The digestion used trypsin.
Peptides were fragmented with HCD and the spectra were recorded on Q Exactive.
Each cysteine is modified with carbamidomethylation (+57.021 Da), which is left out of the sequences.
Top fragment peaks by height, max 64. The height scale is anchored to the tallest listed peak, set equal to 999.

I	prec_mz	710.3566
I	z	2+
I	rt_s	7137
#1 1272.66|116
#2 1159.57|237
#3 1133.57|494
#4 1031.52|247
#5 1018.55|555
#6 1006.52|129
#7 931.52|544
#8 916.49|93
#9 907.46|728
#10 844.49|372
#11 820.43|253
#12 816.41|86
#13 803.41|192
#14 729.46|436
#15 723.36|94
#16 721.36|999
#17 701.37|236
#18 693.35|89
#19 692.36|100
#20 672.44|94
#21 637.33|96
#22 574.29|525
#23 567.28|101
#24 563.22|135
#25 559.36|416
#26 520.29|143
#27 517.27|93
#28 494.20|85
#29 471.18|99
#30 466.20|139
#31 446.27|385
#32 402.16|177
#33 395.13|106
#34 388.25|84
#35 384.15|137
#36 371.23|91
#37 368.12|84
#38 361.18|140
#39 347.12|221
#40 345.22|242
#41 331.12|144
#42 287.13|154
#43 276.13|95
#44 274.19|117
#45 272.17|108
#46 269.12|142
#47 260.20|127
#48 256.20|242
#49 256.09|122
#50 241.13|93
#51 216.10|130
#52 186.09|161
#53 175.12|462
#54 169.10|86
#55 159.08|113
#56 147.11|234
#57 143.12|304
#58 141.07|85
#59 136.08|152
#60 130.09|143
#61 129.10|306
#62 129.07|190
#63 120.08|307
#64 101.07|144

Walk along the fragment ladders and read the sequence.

Converting the precursor at m/z 710.3566 (2+) to neutral mass gives 1418.699 Da.

In the y series, reading runs from the C-terminus and begins at water plus a proton (19.018):
y1 175.12: +156.10 = R
y2 274.19: +99.07 = V
y3 345.22: +71.03 = A
y4 446.27: +101.05 = T
y5 559.36: +113.09 = L/I
y6 672.44: +113.08 = L/I
y7 729.46: +57.02 = G
y8 844.49: +115.03 = D
y9 931.52: +87.03 = S
y10 1018.55: +87.03 = S
y11 1133.57: +115.02 = D
How far from the last y ion to MH+? 286.14 = a gap, not read here

b ladder as read from the N-terminus, with a proton (1.007) as the base:
b? 129.07: +128.06 = a gap consistent with Q, or A + G
b? 186.09: +57.02 = G
b? 287.13: +101.04 = T
b? 402.16: +115.03 = D

Combined: (128.06 Da)GTDSSDGLLTAVR. These steps give only the mass of each gap. Any L could be I.

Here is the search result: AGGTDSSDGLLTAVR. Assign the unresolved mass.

128.06 = AG (calculated 128.059)
Whole peptide: calculated 1418.700 Da, measured 1418.699.

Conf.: secure, 99%
Marked peaks:
mz,ion
175.12,y1
274.19,y2
345.22,y3
446.27,y4
559.36,y5
672.44,y6
729.46,y7
844.49,y8
931.52,y9
1018.55,y10
1133.57,y11
129.07,b2
186.09,b3
287.13,b4
402.16,b5
637.33,y13-H2O(2+)
269.12,b4-H2O
384.15,b5-H2O
471.18,b6-H2O
101.07,a2
216.10,int GGT
331.12,int GGTD